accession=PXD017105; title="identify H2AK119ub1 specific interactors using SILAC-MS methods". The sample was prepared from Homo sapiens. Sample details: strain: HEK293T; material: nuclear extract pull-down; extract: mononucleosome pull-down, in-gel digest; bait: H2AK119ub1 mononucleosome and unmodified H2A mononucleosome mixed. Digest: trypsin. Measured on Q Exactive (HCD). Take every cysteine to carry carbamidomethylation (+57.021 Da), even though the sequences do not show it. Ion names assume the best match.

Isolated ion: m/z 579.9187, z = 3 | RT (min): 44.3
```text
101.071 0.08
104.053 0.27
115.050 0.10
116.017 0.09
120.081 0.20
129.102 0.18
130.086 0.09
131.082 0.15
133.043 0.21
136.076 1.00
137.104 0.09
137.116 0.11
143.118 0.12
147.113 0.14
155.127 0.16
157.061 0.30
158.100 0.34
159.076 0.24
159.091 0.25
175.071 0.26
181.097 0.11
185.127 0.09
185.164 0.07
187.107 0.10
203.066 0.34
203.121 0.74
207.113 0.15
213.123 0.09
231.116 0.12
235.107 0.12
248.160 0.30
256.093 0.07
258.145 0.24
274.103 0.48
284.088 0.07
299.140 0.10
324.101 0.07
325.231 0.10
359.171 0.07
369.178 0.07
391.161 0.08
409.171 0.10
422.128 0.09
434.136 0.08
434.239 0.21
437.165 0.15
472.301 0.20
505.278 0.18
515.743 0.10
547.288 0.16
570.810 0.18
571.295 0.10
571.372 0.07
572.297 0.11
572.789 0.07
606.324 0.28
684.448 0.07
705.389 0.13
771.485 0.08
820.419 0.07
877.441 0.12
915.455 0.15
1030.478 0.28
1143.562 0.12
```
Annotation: 147.113 -> y1 | 248.160 -> y2 | 434.239 -> y3 | 505.278 -> y4 | 606.324 -> y5 | 705.389 -> y6 | 820.419 -> y7 | 877.441 -> y8 | 203.066 -> b2 | 274.103 -> b3 | 437.165 -> b4 | 129.102 -> y1-H2O | 130.086 -> y1-NH3 | 256.093 -> b3-H2O | 175.071 -> a2 | 409.171 -> a4 | 359.171 -> int(TAW) | 434.136 -> int(CTGD) | 133.043 -> Imm-C(cam) | 136.076 -> Imm-Y | 159.091 -> Imm-W
ID: SDAYYCTGDVTAWTK
Assignment confidence: very strong
Calculated mass: 1736.7352 Da | Mass error: -0.5 ppm | Bond coverage: 11 of 14 | From protein: Poly [ADP-ribose] polymerase 1 (PARP1, P09874) | Position in protein: 306-320 | Taxon: Homo sapiens | Neutral mass: 1736.734 Da